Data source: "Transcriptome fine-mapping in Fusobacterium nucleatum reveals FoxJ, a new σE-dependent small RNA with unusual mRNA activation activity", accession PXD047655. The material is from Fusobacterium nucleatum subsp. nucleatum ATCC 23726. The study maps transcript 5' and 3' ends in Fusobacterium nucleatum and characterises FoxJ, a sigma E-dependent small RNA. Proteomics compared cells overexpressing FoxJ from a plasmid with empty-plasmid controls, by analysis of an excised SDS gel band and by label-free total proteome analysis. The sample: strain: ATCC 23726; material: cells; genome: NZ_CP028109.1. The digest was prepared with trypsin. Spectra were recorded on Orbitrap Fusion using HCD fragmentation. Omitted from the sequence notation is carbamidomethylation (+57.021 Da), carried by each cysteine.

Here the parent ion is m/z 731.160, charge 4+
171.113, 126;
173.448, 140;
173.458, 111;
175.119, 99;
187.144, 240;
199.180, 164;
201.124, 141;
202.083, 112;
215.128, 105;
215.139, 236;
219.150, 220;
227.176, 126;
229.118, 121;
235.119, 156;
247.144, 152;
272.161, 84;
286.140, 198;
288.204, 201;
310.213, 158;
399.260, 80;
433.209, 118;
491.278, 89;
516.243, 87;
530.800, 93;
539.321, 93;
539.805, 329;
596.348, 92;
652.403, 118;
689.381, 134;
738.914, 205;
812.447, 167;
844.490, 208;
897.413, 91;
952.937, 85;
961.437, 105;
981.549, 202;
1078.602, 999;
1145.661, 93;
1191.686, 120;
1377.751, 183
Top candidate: LTIATGILSNSNIFVADLPHTNVLEIR
Posterior probability: 90%
Molecular formula: C131H217N35O40
Theoretical neutral mass: 2920.6022 Da
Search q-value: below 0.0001
Source protein: Replicative DNA helicase (dnaB, D5RCV0)
Taxon: Fusobacterium nucleatum
Observed mass: 2920.611 Da
Identified fragments: y_9 1078.602, y_9++ 539.805, a_2 187.144, b_2 215.139, FV-CO internal 219.150, y_7 844.490, y_13++ 738.914, y_8 981.549, y_2 288.204, VAD internal 286.140, y_12 1377.751, y_14++ 812.447, IL-CO internal 199.180, b_3-H2O 310.213, PH internal 235.119, FV internal 247.144, LS internal 201.124, y_12++ 689.381, GI internal 171.113, IL internal 227.176, DL internal 229.118, y_10 1191.686, b_7-H2O 652.403, FVAD internal 433.209, SN internal 202.083, y_1 175.119, y_9-H2O++ 530.800, b_6-H2O 539.321, y_10++ 596.348, y_8++ 491.278, TGI internal 272.161, b_4 399.260